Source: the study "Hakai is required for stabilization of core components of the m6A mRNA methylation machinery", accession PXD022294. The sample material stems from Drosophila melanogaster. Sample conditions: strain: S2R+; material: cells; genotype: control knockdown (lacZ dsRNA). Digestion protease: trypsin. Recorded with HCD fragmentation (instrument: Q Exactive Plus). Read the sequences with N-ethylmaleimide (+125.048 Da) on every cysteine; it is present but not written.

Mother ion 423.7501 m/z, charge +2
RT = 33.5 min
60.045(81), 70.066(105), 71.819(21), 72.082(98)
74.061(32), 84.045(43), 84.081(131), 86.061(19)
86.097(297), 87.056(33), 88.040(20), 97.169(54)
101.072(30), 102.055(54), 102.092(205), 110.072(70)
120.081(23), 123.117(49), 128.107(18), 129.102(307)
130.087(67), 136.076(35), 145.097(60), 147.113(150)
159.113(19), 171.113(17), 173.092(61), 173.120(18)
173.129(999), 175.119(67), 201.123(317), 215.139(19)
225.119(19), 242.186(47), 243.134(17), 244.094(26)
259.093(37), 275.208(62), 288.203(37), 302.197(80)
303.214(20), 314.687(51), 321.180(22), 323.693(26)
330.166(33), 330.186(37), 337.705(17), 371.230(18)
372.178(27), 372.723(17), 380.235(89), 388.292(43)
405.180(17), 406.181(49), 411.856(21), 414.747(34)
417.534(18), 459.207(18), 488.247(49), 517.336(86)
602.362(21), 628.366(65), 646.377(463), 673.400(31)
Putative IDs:
  SLEELKK: confident
Calculated mass: 845.4858 Da
Precursor mass error: -0.2 ppm
Explained intensity: 70%
Backbone bonds with an ion: 6 of 6
Neutral mass: 845.486 Da
Stretches of unproven order: none
Identified fragments:
60.045(81) a1, 70.066(105) unassigned, 71.819(21) unassigned, 72.082(98) unassigned
74.061(32) unassigned, 84.045(43) Imm-E-H2O, 84.081(131) Imm-K-NH3, 86.061(19) unassigned
86.097(297) Imm-L/I, 87.056(33) unassigned, 88.040(20) unassigned, 97.169(54) unassigned
101.072(30) unassigned, 102.055(54) Imm-E, 102.092(205) unassigned, 110.072(70) unassigned
120.081(23) unassigned, 123.117(49) unassigned, 128.107(18) unassigned, 129.102(307) y1-H2O
130.087(67) y1-NH3, 136.076(35) unassigned, 145.097(60) unassigned, 147.113(150) y1
159.113(19) unassigned, 171.113(17) unassigned, 173.092(61) unassigned, 173.120(18) unassigned
173.129(999) a2, 175.119(67) unassigned, 201.123(317) b2, 215.139(19) int(LE-CO)
225.119(19) unassigned, 242.186(47) int(LK), 243.134(17) int(LE), 244.094(26) unassigned
259.093(37) int(EE), 275.208(62) y2, 288.203(37) unassigned, 302.197(80) unassigned
303.214(20) unassigned, 314.687(51) y5-H2O²⁺, 321.180(22) unassigned, 323.693(26) y5²⁺
330.166(33) b3, 330.186(37) unassigned, 337.705(17) unassigned, 371.230(18) y6-H2O²⁺
372.178(27) int(LEE), 372.723(17) unassigned, 380.235(89) y6²⁺, 388.292(43) y3
405.180(17) unassigned, 406.181(49) unassigned, 411.856(21) unassigned, 414.747(34) p-H2O²⁺
417.534(18) unassigned, 459.207(18) b4, 488.247(49) unassigned, 517.336(86) y4
602.362(21) unassigned, 628.366(65) y5-H2O, 646.377(463) y5, 673.400(31) unassigned